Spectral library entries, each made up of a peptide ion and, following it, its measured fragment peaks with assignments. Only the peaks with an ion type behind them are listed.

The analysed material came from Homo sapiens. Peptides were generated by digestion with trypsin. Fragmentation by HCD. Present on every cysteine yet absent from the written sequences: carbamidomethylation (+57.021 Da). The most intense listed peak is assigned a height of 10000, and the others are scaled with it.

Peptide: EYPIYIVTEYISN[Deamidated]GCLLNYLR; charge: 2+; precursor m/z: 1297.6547
136.076, 1422 <Y immonium>; 175.120, 2079 <y(1)>; 183.150, 3928 <internal-PI-CO>; 211.145, 4133 <internal-PI>; 249.160, 1055 <internal-IY-CO>
265.118, 1488 <a(2)>; 277.156, 1271 <internal-IY>; 288.203, 1492 <y(2)>; 293.113, 2937 <b(2)>; 372.156, 1841 <b(3)-H2O>
374.208, 8130 <internal-YPI>; 390.167, 1934 <b(3)>; 451.266, 1906 <y(3)>; 485.240, 4614 <b(4)-H2O>; 487.293, 4951 <internal-PIYI>
503.253, 2561 <b(4)>; 565.310, 3909 <y(4)>; 586.364, 2864 <internal-PIYIV>; 638.322, 1477 <a(5)>; 648.303, 3906 <b(5)-H2O>
666.314, 3975 <b(5)>; 678.394, 2180 <y(5)>; 751.399, 1008 <a(6)>; 761.386, 1809 <b(6)-H2O>; 779.399, 3970 <b(6)>
791.476, 1556 <y(6)>; 878.471, 1805 <b(7)>; 961.506, 970 <b(8)-H2O>; 979.520, 2081 <b(8)>; 1090.542, 1223 <b(9)-H2O>
1108.567, 1285 <b(9)>; 1123.557, 3301 <y(9)>; 1210.595, 10000 <y(10)>; 1271.620, 909 <b(10)>; 1323.679, 4092 <y(11)>
1486.739, 6025 <y(12)>; 1615.777, 2244 <y(13)>; 1716.834, 5283 <y(14)>; 1815.910, 3428 <y(15)>; 1928.976, 1343 <y(16)>
2092.042, 908 <y(17)>
Assignment confidence: 0.99